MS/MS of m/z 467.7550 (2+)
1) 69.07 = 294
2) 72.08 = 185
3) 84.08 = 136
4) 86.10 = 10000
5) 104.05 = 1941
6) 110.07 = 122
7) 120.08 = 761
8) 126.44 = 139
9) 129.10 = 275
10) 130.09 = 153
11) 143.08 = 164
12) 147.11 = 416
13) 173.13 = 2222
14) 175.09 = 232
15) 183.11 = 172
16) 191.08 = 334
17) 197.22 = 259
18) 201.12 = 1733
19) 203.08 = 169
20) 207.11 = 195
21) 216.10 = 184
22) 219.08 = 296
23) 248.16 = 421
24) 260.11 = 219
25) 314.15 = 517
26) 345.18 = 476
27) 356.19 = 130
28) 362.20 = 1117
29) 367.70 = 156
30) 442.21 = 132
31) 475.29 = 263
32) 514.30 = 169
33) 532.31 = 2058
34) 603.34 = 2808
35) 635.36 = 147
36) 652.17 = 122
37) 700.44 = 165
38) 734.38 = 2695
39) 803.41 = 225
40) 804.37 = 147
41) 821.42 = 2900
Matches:
* ISMAGLNTK (prob. 99%)
Formula: C39H71N11O13S
Calculated monoisotopic mass: 933.4954 Da
Share of listed intensity explained: 92%
Source protein: Aspartate aminotransferase (SMACR_01203, A0A8S8ZXZ0)
Protein positions: 456-464
Organism: Sordaria macrospora
Order taken from the database: none
Fragment annotation:
86.10,imm. L/I
821.42,y8
603.34,y6
734.38,y7
173.13,a2
532.31,y5
104.05,imm. M
201.12,b2
362.20,y3
314.15,b3-18
345.18,y3-17
248.16,y2
147.11,y1
191.08,internal SM-28
219.08,internal SM
129.10,y1-18
475.29,y4
175.09,internal MA-28
803.41,y8-18
260.11,internal MAG
216.10,internal NT
183.11,b2-18
203.08,internal MA
514.30,y5-18
367.70,y7^2+
130.09,y1-17
84.08,imm. K-17
442.21,b5-18
356.19,internal AGLN

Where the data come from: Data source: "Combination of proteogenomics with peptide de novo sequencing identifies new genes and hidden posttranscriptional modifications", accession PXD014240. The sample was sourced from Sordaria macrospora. Recorded for this sample: strain: R19027 (wild type); genotype: wild type; genome: PRJNA391581; material: mycelium; time: 7 days; medium: BMM liquid medium; method: trypsin digestion, pH 8. Proteins were proteolysed with trypsin.